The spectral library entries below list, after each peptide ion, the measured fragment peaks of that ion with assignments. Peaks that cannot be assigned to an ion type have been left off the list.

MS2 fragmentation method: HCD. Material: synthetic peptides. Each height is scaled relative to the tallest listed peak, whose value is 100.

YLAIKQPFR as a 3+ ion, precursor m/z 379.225
120.081:2 <F immonium>,
136.076:100 <Y immonium>,
157.134:24 <internal-LA-CO>,
175.119:10 <y1>,
185.128:9 <internal-LA>,
210.123:4 <y3++>,
242.186:5 <internal-IK>,
249.160:53 <a2>,
257.162:2 <internal-KQ>,
277.155:11 <b2>,
298.212:1 <internal-LAI>,
305.160:1 <y2-NH3>,
313.223:2 <internal-AIK>,
322.186:3 <y2>,
329.686:5 <y5-NH3++>,
338.200:29 <y5++>,
348.191:5 <b3>,
370.245:2 <internal-IKQ>,
386.230:3 <y6-NH3++>,
394.742:10 <y6++>,
402.214:3 <y3-NH3>,
419.240:59 <y3>,
421.747:5 <y7-NH3++>,
430.261:33 <y7++>,
441.281:8 <internal-AIKQ>,
478.289:3 <y8-NH3++>,
486.803:24 <y8++>,
529.287:6 <y4-H2O>,
530.274:9 <y4-NH3>,
547.298:38 <y4>,
658.370:3 <y5-NH3>,
675.393:45 <y5>,
788.476:7 <y6>,
859.515:2 <y7>
Estimated confidence: 0.99

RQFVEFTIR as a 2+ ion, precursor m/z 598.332
112.087:5 <R-NH3 immonium>,
120.081:7 <F immonium>,
129.112:2 <a1>,
157.108:11 <y1-H2O>,
158.091:4 <y1-NH3>,
175.119:32 <y1>,
187.144:1 <internal-TI-CO>,
215.138:2 <internal-TI>,
268.139:2 <b2-NH3>,
271.176:7 <y2-NH3>,
285.166:1 <b2>,
288.200:3 <y2>,
372.224:4 <y3-NH3>,
389.248:2 <y3>,
432.230:3 <b3>,
445.727:1 <b7-H2O++>,
446.229:1 <b7-NH3++>,
454.739:2 <b7++>,
503.310:2 <a4>,
511.274:3 <b8++>,
519.294:1 <y4-NH3>,
531.304:4 <b4>,
536.320:16 <y4>,
589.328:11 <parent-H2O++>,
589.820:100 <parent-NH3++>,
632.351:2 <a5>,
643.323:4 <b5-NH3>,
648.339:1 <y5-NH3>,
660.347:18 <b5>,
665.359:4 <y5>,
764.430:4 <y6>,
790.384:2 <b6-NH3>,
807.416:11 <b6>,
880.467:5 <a7>,
890.455:7 <b7-H2O>,
891.438:5 <b7-NH3>,
908.461:15 <b7>,
911.497:13 <y7>,
993.549:13 <a8>,
1004.533:2 <b8-NH3>,
1021.550:13 <b8>,
1039.554:18 <y8>
Estimated confidence: 0.99

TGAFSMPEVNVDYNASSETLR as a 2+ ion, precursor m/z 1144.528
120.081:19 <F immonium>,
159.076:11 <b2>,
175.119:7 <y1>,
227.102:15 <internal-PE>,
230.114:28 <b3>,
326.170:7 <internal-PEV>,
389.250:9 <y3>,
440.216:8 <internal-PEVN>,
446.205:11 <b5-H2O>,
577.238:13 <b6-H2O>,
605.323:7 <y5>,
654.312:12 <internal-PEVNVD>,
692.366:10 <y6>,
763.396:13 <y7>,
847.411:10 <y15++>,
877.443:14 <y8>,
1040.505:45 <y9>,
1138.506:7 <y10-NH3>,
1155.524:41 <y10>,
1254.594:14 <y11>,
1368.644:44 <y12>,
1467.724:15 <y13>,
1676.783:8 <y15-NH3>,
1693.802:100 <y15>
Estimated confidence: 0.99

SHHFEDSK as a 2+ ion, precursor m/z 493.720
129.102:18 <y1-H2O>,
147.113:11 <y1>,
197.103:16 <a2>,
225.098:100 <b2>,
234.144:85 <y2>,
362.158:27 <b3>,
450.203:13 <y7++>,
484.714:29 <parent-H2O++>,
625.280:25 <y5>,
638.271:11 <b5>,
753.296:73 <b6>,
762.340:83 <y6>
Estimated confidence: 0.99

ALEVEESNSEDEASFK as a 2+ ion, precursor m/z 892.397
102.055:5 <E immonium>,
129.102:4 <y1-H2O>,
130.086:4 <y1-NH3>,
147.112:7 <y1>,
157.133:50 <a2>,
185.128:79 <b2>,
201.088:2 <internal-EA>,
201.123:14 <internal-EV-CO>,
211.108:6 <internal-EV-H2O>,
229.118:19 <internal-EV>,
241.083:3 <internal-EE-H2O>,
243.133:8 <internal-LE>,
259.092:8 <internal-EE>,
286.177:5 <a3>,
294.181:12 <y2>,
314.171:100 <b3>,
328.114:2 <internal-EES-H2O>,
340.151:6 <internal-EVE-H2O>,
342.203:6 <internal-LEV>,
346.127:2 <internal-EES>,
358.162:11 <internal-EVE>,
381.213:23 <y3>,
385.246:11 <a4>,
413.240:26 <b4>,
452.251:21 <y4>,
471.243:3 <internal-LEVE>,
487.204:5 <internal-EVEE>,
514.289:5 <a5>,
524.271:3 <b5-H2O>,
542.281:19 <b5>,
581.292:13 <y5>,
643.333:3 <a6>,
653.318:3 <b6-H2O>,
671.330:9 <b6>,
677.278:3 <y12-H2O++>,
696.319:18 <y6>,
726.811:2 <y13-H2O++>,
735.813:7 <y13++>,
740.348:3 <b7-H2O>,
758.359:3 <b7>,
807.358:3 <y7-H2O>,
825.366:13 <y7>,
856.872:2 <y15++>,
912.395:29 <y8>,
959.430:3 <b9>,
1009.417:6 <y9-NH3>,
1026.437:40 <y9>,
1095.460:4 <y10-H2O>,
1096.446:7 <y10-NH3>,
1113.468:77 <y10>,
1224.497:10 <y11-H2O>,
1225.497:11 <y11-H2O isotope>,
1242.509:70 <y11>,
1353.552:14 <y12-H2O>,
1354.533:14 <y12-NH3>,
1371.555:82 <y12>,
1452.611:3 <y13-H2O>,
1453.626:3 <y13-H2O isotope>,
1470.625:32 <y13>,
1472.599:7 <b14-H2O>,
1581.667:4 <y14-H2O>
Estimated confidence: 0.99

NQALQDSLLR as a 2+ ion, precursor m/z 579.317
175.119:9 <y1>,
215.114:4 <a2>,
225.098:2 <b2-H2O>,
226.082:25 <b2-NH3>,
243.109:80 <b2>,
288.203:6 <y2>,
296.135:1 <b3-H2O>,
297.119:10 <b3-NH3>,
313.187:1 <internal-QAL>,
314.146:49 <b3>,
357.177:1 <internal-LQD>,
366.205:1 <y6++>,
399.235:2 <a4>,
401.287:3 <y3>,
410.203:4 <b4-NH3>,
422.748:2 <y7++>,
427.230:13 <b4>,
488.319:11 <y4>,
513.291:6 <y9-H2O++>,
522.296:7 <y9++>,
538.262:1 <b5-NH3>,
555.289:3 <b5>,
570.312:5 <parent-H2O++>,
570.805:12 <parent-NH3++>,
603.346:27 <y5>,
670.316:2 <b6>,
713.394:2 <y6-H2O>,
714.380:3 <y6-NH3>,
731.405:54 <y6>,
827.465:1 <y7-NH3>,
844.489:60 <y7>,
898.503:2 <y8-NH3>,
915.526:100 <y8>,
1026.555:1 <y9-NH3>
Estimated confidence: 0.99